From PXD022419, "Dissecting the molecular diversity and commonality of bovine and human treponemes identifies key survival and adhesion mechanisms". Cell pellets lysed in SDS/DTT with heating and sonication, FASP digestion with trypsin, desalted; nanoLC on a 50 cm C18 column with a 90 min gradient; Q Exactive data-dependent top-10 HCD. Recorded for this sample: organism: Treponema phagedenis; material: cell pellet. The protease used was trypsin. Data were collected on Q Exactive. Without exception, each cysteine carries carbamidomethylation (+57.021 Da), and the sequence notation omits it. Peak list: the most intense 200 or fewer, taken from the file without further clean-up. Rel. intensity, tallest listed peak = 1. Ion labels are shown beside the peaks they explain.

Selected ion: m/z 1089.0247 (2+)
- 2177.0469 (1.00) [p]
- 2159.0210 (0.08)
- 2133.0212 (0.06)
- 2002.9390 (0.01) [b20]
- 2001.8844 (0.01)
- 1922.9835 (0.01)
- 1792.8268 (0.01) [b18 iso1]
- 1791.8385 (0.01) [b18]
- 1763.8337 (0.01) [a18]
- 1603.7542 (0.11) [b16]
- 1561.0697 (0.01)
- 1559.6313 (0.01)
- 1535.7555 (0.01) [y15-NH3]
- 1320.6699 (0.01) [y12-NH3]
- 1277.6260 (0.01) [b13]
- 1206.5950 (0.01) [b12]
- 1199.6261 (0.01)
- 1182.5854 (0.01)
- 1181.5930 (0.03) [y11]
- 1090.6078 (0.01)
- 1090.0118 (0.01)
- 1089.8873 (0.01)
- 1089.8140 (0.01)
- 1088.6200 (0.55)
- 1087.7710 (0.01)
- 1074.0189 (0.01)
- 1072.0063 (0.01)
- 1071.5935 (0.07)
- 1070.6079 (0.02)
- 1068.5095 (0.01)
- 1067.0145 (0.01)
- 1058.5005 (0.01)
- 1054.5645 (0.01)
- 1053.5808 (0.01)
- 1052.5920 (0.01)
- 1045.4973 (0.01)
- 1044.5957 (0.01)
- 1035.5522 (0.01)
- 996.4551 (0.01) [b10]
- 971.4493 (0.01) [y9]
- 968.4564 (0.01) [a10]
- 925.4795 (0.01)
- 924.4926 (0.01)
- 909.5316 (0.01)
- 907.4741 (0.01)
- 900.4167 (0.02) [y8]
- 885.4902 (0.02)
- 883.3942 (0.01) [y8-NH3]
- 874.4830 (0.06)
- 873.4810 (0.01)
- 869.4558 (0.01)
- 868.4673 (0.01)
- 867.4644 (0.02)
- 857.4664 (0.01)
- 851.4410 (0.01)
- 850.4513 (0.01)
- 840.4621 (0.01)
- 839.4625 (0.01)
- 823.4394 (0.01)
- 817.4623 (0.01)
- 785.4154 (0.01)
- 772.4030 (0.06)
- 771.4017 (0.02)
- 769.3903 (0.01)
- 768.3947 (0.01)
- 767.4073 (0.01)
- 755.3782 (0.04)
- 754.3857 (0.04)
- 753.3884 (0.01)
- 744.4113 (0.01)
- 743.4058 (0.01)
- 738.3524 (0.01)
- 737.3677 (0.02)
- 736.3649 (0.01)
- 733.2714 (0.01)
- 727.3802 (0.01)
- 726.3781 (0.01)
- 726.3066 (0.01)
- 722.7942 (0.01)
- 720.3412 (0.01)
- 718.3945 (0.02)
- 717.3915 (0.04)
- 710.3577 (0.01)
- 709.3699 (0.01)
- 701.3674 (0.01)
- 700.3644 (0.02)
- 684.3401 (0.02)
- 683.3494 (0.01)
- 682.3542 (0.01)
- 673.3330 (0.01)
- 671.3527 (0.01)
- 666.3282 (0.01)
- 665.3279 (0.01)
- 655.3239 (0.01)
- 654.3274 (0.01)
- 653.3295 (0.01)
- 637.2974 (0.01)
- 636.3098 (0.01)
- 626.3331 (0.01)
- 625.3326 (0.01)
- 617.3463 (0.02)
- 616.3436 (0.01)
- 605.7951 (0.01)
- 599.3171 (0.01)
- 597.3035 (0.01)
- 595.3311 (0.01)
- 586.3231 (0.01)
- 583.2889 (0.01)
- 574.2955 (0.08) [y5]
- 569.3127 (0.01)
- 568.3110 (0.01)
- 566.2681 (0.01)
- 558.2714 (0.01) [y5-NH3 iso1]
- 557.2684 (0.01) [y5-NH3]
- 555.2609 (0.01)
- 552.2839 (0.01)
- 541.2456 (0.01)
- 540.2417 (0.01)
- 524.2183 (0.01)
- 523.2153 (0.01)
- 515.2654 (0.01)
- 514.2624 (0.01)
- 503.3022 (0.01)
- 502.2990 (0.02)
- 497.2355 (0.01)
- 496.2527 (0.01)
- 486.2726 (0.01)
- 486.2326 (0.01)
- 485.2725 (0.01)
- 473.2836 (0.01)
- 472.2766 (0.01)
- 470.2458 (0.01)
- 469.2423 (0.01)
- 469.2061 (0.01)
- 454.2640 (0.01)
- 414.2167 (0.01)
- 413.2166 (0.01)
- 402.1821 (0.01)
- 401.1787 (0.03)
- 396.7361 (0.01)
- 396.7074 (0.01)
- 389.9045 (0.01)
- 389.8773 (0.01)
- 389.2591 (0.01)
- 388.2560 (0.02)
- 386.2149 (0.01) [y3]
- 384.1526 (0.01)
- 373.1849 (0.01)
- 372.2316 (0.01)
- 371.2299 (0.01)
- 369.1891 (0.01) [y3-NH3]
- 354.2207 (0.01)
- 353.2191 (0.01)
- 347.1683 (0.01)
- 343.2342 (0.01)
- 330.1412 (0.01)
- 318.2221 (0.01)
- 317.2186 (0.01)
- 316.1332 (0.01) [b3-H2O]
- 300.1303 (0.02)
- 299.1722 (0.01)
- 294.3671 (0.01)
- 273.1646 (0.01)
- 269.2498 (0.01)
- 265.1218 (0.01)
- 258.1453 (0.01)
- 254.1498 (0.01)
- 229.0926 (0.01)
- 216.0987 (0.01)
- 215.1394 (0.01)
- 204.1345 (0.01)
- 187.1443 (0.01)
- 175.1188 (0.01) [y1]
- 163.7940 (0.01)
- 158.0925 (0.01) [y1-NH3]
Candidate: MTTAGYGGTRPIAPNDTSPNR, probability 60%